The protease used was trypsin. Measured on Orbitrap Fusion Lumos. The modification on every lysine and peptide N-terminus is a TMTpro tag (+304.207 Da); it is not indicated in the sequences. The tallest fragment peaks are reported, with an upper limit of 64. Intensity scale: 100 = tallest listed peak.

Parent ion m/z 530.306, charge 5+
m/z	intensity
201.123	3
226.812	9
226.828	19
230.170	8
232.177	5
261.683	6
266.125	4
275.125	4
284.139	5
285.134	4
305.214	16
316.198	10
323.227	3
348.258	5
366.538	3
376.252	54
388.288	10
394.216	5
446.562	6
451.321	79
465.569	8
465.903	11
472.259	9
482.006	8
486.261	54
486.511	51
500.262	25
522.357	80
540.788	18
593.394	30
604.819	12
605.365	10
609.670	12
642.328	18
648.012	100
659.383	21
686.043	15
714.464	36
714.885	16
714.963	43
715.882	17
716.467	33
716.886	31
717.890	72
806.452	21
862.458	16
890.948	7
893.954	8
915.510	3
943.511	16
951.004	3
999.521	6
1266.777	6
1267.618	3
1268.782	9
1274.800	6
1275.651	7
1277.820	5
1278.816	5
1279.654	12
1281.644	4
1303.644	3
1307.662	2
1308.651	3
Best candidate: APWFHHQEGKDIAAK
Match probability: 0.99
PTMs: only the fixed ones
Molecular formula: C104[13C]21H190N26[15N]6O30
Bond coverage: 13 of 14
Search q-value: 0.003
Precursor neutral mass: 2646.494 Da
Peaks accounted for:
mz,ion
648.01,b11+++
522.36,y2+
451.32,y1+
376.25,b1+
593.39,y3+
659.38,b3+
806.45,b4+
540.79,b6++
305.21,tag ion
943.51,b5+
604.82,b7++
609.67,b10+++
465.90,b9+++ 13C
472.26,b5++
465.57,b9+++
446.56,b8+++
261.68,y2++
348.26,a1+
284.14,int PW
275.13,int HH
266.13,int HQ
285.13,int FH
915.51,a5+